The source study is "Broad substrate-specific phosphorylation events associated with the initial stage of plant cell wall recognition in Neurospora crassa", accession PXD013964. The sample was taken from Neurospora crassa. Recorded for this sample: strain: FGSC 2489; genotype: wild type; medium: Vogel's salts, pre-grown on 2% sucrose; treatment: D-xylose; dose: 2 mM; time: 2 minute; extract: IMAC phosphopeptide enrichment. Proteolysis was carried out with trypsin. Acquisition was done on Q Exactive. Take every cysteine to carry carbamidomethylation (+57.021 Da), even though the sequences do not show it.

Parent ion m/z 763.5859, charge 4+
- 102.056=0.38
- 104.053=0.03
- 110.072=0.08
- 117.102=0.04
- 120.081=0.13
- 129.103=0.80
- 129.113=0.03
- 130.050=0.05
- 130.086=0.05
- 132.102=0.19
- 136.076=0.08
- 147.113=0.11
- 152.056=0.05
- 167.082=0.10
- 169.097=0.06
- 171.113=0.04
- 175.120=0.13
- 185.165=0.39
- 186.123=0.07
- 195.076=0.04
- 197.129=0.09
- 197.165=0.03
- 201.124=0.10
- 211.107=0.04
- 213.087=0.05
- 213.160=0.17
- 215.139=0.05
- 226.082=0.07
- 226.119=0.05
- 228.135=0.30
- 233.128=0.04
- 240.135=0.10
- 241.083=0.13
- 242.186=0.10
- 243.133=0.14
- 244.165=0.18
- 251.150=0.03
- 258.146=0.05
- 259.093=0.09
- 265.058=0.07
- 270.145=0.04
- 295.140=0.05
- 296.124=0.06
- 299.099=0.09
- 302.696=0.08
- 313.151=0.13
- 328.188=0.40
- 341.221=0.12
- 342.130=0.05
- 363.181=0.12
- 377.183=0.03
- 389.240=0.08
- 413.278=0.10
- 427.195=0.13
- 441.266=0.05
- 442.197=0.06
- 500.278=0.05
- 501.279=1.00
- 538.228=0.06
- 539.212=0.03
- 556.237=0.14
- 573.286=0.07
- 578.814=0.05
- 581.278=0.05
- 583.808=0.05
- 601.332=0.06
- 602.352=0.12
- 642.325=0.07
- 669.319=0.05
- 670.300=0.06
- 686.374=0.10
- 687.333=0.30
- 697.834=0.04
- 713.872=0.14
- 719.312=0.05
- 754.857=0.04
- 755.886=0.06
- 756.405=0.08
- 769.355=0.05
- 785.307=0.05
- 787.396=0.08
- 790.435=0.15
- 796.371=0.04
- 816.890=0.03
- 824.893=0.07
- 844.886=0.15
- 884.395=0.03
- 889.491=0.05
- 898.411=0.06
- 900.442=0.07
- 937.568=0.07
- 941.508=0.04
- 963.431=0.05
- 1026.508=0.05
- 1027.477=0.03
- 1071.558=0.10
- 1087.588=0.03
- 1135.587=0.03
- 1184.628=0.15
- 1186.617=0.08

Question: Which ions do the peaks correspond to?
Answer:
mz,ion
132.102,y1+ +L
389.240,y3+ +KE
785.307,y6+ +NS[Phospho]D
213.160,b2+ +IV
328.188,b3+ +D
441.266,b4+ +I
941.508,b8+
1135.587,b10+ +GH
697.834,b12++ +MQ
754.857,b13++ +N
898.411,b16++ +GTE
1027.477,b18++ +EE
243.133,y2-H2O+
573.286,y5-H3PO4+
687.333,y6-H3PO4+
900.442,y8-H3PO4+
824.893,b15-H2O++
185.165,a2+
413.278,a4+
102.056,immonium E
104.053,immonium M
110.072,immonium H

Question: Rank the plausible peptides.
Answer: IVDIKQEDGHMQNGTEEENVNS[Phospho]DKEL
Conf.: firm

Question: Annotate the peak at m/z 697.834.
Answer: The peak at m/z 697.834 comes from b12++, that is, the first 12 residues (IVDIKQEDGHMQ), charge 2+.

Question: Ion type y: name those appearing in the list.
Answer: y1, y3 and y6.